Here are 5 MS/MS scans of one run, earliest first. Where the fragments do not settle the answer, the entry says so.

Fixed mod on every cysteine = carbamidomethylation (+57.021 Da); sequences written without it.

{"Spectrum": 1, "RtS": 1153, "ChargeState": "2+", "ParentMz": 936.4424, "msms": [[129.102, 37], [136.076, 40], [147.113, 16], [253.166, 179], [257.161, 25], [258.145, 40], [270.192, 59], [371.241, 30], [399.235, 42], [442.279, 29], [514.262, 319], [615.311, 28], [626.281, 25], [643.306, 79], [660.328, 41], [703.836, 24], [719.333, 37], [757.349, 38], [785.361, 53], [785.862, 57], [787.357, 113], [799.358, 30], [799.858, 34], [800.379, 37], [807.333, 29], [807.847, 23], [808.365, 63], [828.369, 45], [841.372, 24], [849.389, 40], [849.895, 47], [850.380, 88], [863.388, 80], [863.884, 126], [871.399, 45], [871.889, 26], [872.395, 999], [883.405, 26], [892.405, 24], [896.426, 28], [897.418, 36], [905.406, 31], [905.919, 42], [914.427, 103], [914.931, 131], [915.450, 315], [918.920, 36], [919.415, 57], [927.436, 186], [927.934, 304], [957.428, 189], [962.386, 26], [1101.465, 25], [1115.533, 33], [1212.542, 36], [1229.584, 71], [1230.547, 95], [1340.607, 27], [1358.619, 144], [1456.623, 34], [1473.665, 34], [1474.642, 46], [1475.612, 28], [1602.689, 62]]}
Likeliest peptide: no peptide assigned

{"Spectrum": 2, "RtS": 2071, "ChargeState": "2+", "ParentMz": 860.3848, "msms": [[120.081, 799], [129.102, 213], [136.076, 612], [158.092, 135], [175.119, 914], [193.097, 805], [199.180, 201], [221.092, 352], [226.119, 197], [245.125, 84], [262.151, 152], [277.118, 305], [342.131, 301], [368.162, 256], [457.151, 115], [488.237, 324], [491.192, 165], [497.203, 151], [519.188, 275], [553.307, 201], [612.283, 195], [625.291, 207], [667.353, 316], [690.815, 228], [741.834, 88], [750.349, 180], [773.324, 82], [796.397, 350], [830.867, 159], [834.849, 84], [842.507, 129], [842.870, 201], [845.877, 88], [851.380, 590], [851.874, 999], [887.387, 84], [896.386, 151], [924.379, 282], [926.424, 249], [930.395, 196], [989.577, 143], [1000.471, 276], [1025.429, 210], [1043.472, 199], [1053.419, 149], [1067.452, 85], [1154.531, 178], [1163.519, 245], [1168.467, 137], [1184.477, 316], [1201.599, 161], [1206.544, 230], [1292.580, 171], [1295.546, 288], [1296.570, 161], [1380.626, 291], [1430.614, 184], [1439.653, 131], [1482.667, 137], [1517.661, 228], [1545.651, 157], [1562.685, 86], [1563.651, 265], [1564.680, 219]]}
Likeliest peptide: GYFEYIEENKYSR plus a sodium ion in place of a proton (+21.982 Da), site not determined [strong]
Protein match: Heterogeneous nuclear ribonucleoprotein U (HNRNPU, Q00839)
Species: Homo sapiens
Assignments:
120.081 imm F
136.076 imm Y
158.092 y1-17
175.119 y1
193.097 a2
221.092 b2
245.125 y2-17
262.151 y2
368.162 b3
491.192 a4
519.188 b4
553.307 y4
667.353 y5
741.834 y11-17^2
750.349 y11^2
773.324 b12^2
796.397 y6
851.380 p-18^2
851.874 p-17^2
896.386 a7
924.379 b7
1025.429 a8
1053.419 b8
1201.599 y9
1295.546 b10
1482.667 y11-17
1517.661 a12
1545.651 b12

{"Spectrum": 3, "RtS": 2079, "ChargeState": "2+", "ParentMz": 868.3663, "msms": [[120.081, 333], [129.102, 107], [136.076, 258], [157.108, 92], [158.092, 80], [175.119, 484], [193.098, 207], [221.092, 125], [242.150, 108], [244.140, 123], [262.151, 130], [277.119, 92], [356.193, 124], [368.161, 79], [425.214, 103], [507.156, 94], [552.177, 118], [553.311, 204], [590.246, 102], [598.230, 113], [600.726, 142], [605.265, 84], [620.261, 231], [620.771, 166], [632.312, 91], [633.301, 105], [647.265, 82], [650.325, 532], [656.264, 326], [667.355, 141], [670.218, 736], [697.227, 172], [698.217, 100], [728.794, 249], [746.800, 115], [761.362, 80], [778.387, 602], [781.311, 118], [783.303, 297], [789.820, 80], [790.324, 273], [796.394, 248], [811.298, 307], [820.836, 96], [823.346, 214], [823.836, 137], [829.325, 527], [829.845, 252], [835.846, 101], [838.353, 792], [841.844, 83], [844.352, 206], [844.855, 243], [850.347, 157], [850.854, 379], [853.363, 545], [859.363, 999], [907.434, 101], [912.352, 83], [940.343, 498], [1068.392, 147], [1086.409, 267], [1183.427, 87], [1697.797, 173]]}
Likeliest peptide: GYFEYIEENKYSR + a calcium ion in place of two protons (+37.947 Da) (site open) [strong]
Protein match: Heterogeneous nuclear ribonucleoprotein U (HNRNPU, Q00839)
Species: Homo sapiens
Assignments:
120.081 imm F
136.076 imm Y
157.108 y1-18
158.092 y1-17
175.119 y1
193.098 a2
221.092 b2
244.140 y2-18
262.151 y2
368.161 b3
425.214 y3
553.311 y4
647.265 b10-18^2
650.325 y5-17
656.264 b10^2
667.355 y5
670.218 a5
698.217 b5
728.794 b11-18^2
778.387 y6-18
781.311 b12^2
783.303 a6
796.394 y6
811.298 b6
859.363 p-18^2
907.434 y7-18
912.352 a7
940.343 b7
1183.427 b9

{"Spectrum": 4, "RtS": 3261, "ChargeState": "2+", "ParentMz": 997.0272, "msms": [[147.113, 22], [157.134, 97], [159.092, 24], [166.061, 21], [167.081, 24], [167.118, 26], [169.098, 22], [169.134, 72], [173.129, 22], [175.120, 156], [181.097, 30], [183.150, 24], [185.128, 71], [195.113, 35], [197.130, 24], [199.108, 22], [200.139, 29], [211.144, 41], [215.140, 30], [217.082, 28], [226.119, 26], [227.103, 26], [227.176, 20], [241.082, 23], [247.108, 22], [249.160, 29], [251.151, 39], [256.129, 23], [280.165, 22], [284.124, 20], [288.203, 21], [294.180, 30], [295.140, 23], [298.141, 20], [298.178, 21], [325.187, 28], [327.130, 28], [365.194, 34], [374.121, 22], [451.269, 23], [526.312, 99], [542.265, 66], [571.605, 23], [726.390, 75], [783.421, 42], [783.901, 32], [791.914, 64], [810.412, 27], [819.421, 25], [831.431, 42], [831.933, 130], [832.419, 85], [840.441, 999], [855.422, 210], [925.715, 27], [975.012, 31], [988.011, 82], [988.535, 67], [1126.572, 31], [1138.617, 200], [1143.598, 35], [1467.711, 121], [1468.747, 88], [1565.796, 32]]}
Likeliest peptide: no confident match

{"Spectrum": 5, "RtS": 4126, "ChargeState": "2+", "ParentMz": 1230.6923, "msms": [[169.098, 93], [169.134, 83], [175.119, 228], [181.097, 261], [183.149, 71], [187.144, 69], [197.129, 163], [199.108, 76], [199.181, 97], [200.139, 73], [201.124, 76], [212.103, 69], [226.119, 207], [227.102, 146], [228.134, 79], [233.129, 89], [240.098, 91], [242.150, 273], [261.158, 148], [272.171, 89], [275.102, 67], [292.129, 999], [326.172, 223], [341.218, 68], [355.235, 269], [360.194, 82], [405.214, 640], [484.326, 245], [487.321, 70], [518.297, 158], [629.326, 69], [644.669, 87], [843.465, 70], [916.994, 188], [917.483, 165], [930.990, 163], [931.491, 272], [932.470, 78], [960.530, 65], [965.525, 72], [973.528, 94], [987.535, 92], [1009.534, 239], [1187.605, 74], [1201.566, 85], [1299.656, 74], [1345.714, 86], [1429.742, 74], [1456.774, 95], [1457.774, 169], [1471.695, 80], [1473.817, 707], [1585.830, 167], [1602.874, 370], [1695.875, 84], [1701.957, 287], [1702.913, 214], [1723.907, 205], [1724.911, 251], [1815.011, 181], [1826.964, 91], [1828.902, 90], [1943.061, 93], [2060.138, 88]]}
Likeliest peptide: YQLLQLVEPFGVISNHLILNK plus a sodium ion in place of a proton (+21.982 Da), site not determined [strong]
Protein match: Matrin-3 (MATR3, P43243)
Species: Homo sapiens
Assignments:
261.158 y2
275.102 b2-17
292.129 b2
341.218 int QLV
355.235 int QLL
405.214 b3
487.321 y4
518.297 b4
629.326 b5-17
930.990 b16^2
931.491 b16^2+i
987.535 b17^2
1009.534 b8
1585.830 y14-17
1602.874 y14
1701.957 y15
1723.907 b15
1724.911 b15+i
1815.011 y16
1943.061 y17

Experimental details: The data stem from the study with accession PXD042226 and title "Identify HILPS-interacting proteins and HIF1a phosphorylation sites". organism=Homo sapiens. Recorded for this sample: material: in vitro kinase reaction (recombinant GST-HIF1a); treatment: kinase: PLK1 K82R (kinase-dead control). Protein cleavage by trypsin. Spectra from Q Exactive, fragmentation method HCD.